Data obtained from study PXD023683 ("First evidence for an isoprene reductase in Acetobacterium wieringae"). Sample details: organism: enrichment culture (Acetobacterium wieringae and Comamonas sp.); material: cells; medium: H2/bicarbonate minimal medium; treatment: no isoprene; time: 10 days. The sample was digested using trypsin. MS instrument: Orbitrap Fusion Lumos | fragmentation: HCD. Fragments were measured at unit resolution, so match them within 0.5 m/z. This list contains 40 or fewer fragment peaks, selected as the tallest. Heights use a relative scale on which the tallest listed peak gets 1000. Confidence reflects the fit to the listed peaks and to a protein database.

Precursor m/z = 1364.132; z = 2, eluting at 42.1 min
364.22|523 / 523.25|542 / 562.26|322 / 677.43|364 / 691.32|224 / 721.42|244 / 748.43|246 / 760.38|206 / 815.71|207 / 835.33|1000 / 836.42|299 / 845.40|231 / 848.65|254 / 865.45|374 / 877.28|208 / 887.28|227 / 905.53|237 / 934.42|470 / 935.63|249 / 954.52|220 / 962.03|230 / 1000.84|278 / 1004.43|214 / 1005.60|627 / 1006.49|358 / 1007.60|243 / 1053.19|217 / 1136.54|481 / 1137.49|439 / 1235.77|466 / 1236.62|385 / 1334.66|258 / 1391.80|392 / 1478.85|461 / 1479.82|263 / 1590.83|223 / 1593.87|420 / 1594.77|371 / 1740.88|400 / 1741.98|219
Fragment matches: b3+ at 364.22, y6+ at 677.43, y7+ at 748.43, y8+ at 835.33, y8+ 13C at 836.42, y9+ at 934.42, y10+ at 1005.60, y10+ 13C at 1006.49, y11+ at 1136.54, y12+ at 1235.77, y12+ 13C at 1236.62, y13+ at 1334.66, y14+ at 1391.80, y15+ at 1478.85, y15+ 13C at 1479.82, y16+ at 1593.87, y16+ 13C at 1594.77, y17+ at 1740.88, y17+ 13C at 1741.98
Peptide: TFDFSEPYFDSGVVMAVSASNDTIK (0.99)
Share of listed intensity explained: 59% | Bonds covered: 13 of 24 | Measured neutral mass: 2726.249 Da | Order not fixed by the main ion series: T1-D3, F4-Y8, S20-K25